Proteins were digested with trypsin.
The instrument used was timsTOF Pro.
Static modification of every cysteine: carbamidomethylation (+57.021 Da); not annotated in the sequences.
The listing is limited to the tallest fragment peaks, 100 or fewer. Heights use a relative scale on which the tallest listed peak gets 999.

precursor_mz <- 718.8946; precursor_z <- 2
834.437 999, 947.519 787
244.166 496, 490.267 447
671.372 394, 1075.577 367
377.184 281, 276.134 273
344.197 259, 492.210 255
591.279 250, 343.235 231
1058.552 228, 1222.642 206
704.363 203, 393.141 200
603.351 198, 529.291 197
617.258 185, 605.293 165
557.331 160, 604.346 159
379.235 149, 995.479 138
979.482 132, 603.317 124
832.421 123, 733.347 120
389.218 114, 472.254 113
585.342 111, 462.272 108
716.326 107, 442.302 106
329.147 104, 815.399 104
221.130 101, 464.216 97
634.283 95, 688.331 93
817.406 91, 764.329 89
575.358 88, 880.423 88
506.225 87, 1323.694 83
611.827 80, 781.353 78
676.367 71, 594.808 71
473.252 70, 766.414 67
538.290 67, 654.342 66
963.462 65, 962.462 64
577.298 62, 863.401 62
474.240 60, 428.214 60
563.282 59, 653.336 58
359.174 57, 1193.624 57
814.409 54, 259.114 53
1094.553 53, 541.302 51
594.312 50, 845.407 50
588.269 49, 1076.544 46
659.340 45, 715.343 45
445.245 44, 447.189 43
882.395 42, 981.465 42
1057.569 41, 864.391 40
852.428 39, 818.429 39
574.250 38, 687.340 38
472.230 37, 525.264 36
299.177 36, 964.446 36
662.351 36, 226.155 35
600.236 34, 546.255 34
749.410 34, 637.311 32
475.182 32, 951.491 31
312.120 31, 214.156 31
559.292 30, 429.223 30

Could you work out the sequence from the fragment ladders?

The precursor appears at m/z 718.8946 with charge 2+; its neutral mass is 1435.775 Da.

Series: y; read from: C-terminus; start: water plus a proton (19.018):
y2 244.166: +225.148 = a gap that fits K + P (order open)
y3 343.235: +99.069 = V
y4 442.302: +99.067 = V
y5 557.331: +115.029 = D
y6 671.372: +114.041 = N
y7 834.437: +163.065 = Y
y8 947.519: +113.082 = L/I
y9 1075.577: +128.058 = Q
y10 1222.642: +147.065 = F
y11 1323.694: +101.052 = T
Step from the last y ion to MH+: 113.09 = L/I

Series: b; read from: N-terminus; start: a proton (1.007):
b 490.267: +489.260 = an unassigned stretch
b 603.351: +113.084 = L/I
b 766.414: +163.063 = Y
b 995.479: +229.065 = a gap that fits D + N (order open)
b 1094.553: +99.074 = V
b 1193.624: +99.071 = V
Interval from the last b ion to the full peptide (MH+ less H2O): 225.15 = a gap that fits K + P (order open)

These steps get as far as LTFQLYNDVV{225.148}, leaving the gaps open. Leu and Ile weigh the same, so both are written L.

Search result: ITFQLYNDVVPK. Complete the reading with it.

PK accounts for the 225.148 gap (calc. 225.148).
The whole peptide comes to 1435.771 Da, against 1435.775 measured.

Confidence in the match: secure
Peak assignments: y2+ +PK at 244.166 | y3+ +V at 343.235 | y4+ +V at 442.302 | y5+ +D at 557.331 | y6+ +N at 671.372 | y7+ +Y at 834.437 | y8+ +L at 947.519 | y9+ +Q at 1075.577 | y9++ at 538.290 | y10+ +F at 1222.642 | y10++ at 611.827 | y11+ +T at 1323.694 | y11++ at 662.351 | b4+ at 490.267 | b5+ +L at 603.351 | b6+ +Y at 766.414 | b8+ +ND at 995.479 | b9+ +V at 1094.553 | b10+ +V at 1193.624 | y2-H2O+ at 226.155 | y6-NH3+ at 654.342 | y7-NH3+ at 817.406 | y9-H2O+ at 1057.569 | y9-NH3+ at 1058.552 | y9-H2O++ at 529.291 | y10-NH3++ at 603.317 | b3-H2O+ at 344.197 | b4-H2O+ at 472.254 | b5-H2O+ at 585.342 | b9-H2O+ at 1076.544 | a4+ at 462.272 | a5+ at 575.358 | int(FQ) at 276.134 | int(NDV) at 329.147 | int(TFQ-H2O) at 359.174 | int(TFQ) at 377.184 | int(FQL) at 389.218 | int(YND) at 393.141 | int(NDVV) at 428.214 | int(YNDV) at 492.210 | int(LYND) at 506.225